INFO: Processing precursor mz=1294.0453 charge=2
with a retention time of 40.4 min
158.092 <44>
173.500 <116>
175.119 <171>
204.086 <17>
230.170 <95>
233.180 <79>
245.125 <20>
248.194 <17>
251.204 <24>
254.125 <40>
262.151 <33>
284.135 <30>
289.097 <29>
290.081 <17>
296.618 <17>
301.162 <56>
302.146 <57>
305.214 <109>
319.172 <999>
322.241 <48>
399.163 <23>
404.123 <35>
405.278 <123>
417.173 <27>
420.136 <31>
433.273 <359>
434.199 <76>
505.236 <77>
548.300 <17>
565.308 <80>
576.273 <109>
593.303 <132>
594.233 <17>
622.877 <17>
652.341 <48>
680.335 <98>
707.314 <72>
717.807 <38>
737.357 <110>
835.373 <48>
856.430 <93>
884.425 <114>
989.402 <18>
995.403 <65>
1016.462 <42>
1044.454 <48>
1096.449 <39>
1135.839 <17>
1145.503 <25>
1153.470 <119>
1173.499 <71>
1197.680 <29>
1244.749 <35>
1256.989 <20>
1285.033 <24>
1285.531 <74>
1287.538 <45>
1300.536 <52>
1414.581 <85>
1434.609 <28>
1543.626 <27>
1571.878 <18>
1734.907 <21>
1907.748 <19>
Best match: [TMTpro]-QC[Carbamidomethyl]SGFC[Carbamidomethyl]ENFGTC[Carbamidomethyl]QMAADGSR
Reliability: very strong
Alternative assignments: none
Mods: a TMTpro tag on the N-terminus, carbamidomethylation on C2, carbamidomethylation on C6 and carbamidomethylation on C12; Calculated monoisotopic mass: 2586.0681 Da; Precursor error: +3.1 ppm; Bonds covered: 19 of 19; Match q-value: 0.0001; Taxon: Rattus norvegicus
Assignments: y1-NH3 158.092; y1 175.119; y2-NH3 245.125; y2 262.151; internal C[Carbamidomethyl]Q 289.097; internal C[Carbamidomethyl]E 290.081; y3-H2O 301.162; y3-NH3 302.146; tag ion 305.214; y3 319.172; internal C[Carbamidomethyl]EN 404.123; a1 405.278; y4-NH3 417.173; internal C[Carbamidomethyl]QM 420.136; b1 433.273; y4 434.199; y5 505.236; a2 565.308; y6 576.273; b2 593.303; a3 652.341; b3 680.335; y7 707.314; b4 737.357; y8 835.373; a5 856.430; b5 884.425; y9 995.403; a6 1016.462; b6 1044.454; y10 1096.449; a7 1145.503; y11 1153.470; b7 1173.499; prec-H2O 2+ 1285.033; prec-NH3 2+ 1285.531; b8 1287.538; y12 1300.536; y13 1414.581; b9 1434.609; y14 1543.626; y17 1907.748

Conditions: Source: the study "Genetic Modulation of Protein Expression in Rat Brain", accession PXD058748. Source species: Rattus norvegicus. Recorded for this sample: material: whole brain. Proteolytic enzyme: trypsin. The measurements used Orbitrap Fusion as the mass spectrometer and HCD for fragmentation.